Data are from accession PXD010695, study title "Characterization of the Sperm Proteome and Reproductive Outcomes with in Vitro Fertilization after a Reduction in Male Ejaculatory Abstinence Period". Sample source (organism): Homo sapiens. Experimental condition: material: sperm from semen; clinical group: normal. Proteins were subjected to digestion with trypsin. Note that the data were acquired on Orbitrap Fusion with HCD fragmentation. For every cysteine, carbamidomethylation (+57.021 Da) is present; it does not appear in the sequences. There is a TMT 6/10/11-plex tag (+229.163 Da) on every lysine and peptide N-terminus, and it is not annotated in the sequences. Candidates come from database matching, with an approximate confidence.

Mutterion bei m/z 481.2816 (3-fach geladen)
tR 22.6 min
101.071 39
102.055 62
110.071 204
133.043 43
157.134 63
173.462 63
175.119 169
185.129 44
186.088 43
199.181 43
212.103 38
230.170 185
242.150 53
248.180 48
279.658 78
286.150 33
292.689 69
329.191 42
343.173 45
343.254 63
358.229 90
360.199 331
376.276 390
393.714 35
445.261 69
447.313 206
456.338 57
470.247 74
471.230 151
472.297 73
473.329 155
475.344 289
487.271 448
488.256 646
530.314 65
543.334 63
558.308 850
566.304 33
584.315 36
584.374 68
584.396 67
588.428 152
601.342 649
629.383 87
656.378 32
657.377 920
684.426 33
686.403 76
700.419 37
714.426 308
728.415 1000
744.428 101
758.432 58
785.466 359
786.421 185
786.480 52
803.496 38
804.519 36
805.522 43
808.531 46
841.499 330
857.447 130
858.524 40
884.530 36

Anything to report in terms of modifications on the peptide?
Modifications to report: none.

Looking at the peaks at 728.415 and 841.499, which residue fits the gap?
gap=113.084; residue=leucine or isoleucine (L/I); residue mass=113.084

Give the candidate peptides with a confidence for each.
QEAVALLQGQR [almost certain]

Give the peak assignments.
101.07 -> imm. Q, 102.06 -> imm. E, 157.13 -> internal AL-CO, 175.12 -> y_1+, 185.13 -> internal AL, 186.09 -> internal QG, 230.17 -> intact tag, 242.15 -> internal LQ, 286.15 -> y_2-NH3+, 343.17 -> y_3-NH3+, 358.23 -> b_1+, 360.20 -> y_3+, 470.25 -> b_2-NH3+, 471.23 -> y_4-NH3+, 487.27 -> b_2+, 488.26 -> y_4+, 530.31 -> a_3+, 558.31 -> b_3+, 584.32 -> y_5-NH3+, 601.34 -> y_5+, 629.38 -> a_4+, 657.38 -> b_4+, 700.42 -> a_5+, 714.43 -> y_6+, 728.42 -> b_5+, 785.47 -> y_7+, 841.50 -> b_6+, 884.53 -> y_8+

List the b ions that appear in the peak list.
b1, b2, b3, b4, b5 and b6.

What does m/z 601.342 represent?
Ion: y_5+. m/z: 601.342. Corresponds to the last 5 residues (LQGQR), charge 1+.

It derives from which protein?
Adapter molecule crk (CRK, P46108), residues 21 to 31.

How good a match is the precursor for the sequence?
The m/z should be 481.2823 in theory, so the error is -1.5 ppm.